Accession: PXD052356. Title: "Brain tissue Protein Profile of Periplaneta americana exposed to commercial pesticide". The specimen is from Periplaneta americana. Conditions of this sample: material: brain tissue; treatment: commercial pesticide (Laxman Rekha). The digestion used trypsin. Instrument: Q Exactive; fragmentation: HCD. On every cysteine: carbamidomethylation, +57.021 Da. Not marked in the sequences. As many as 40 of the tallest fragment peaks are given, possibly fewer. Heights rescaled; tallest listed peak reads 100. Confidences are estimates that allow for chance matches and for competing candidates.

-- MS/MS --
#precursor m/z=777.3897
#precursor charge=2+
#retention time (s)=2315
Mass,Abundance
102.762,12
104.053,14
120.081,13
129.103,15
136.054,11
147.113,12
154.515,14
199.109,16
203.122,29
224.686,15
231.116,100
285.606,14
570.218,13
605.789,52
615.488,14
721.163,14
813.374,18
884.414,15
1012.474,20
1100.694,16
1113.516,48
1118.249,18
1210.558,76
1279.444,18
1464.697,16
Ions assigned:
y1 147.113
y7 813.374
y8 884.414
y10 1012.474
y11 1113.516
y12 1210.558
y12++ 605.789
b2 231.116
y1-H2O 129.103
a2 203.122
imm M 104.053
imm F 120.081
Rank 1: MVLPTGAASFTEAMK (99%)
Mods: none; Elemental formula: C68H112N16O21S2; Mass error: +1.2 ppm; Cleavages seen: 7 of 14; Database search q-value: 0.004; Cleavage: one end was not made by the enzyme; Order not fixed by the main ion series: M1-V2, G6-A7, S9-M14